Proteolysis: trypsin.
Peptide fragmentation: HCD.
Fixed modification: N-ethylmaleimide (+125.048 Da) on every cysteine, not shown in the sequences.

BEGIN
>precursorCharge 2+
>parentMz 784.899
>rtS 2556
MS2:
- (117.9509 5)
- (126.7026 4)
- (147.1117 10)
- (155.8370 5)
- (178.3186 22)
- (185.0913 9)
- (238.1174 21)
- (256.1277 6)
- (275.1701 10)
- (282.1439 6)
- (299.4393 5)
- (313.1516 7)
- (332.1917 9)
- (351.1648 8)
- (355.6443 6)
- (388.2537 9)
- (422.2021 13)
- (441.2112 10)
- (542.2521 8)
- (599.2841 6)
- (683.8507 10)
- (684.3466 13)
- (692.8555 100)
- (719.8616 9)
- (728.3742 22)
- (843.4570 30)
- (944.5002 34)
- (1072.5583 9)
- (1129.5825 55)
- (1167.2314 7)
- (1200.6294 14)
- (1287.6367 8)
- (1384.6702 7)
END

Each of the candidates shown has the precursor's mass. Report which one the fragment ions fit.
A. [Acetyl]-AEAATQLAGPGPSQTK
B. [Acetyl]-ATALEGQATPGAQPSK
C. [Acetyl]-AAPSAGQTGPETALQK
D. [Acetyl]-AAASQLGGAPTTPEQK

Pick C, [Acetyl]-AAPSAGQTGPETALQK. Series b and y, matched ions: 2 for A, 2 for B, 13 for C and 6 for D.

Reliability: 0.99
Fragment assignments: 147.1117 [y1], 275.1701 [y2], 388.2537 [y3], 843.4570 [y8], 944.5002 [y9], 1072.5583 [y10], 1129.5825 [y11], 1200.6294 [y12], 1287.6367 [y13], 692.8555 [y14++], 728.3742 [y15++], 185.0913 [b2], 282.1439 [b3], 683.8507 [y14-H2O++], 684.3466 [y14-NH3++], 719.8616 [y15-NH3++], 351.1648 [b4-H2O], 422.2021 [b5-H2O], 238.1174 [int APS-H2O], 256.1277 [int APS], 313.1516 [int PSAG], 542.2521 [int PSAGQT]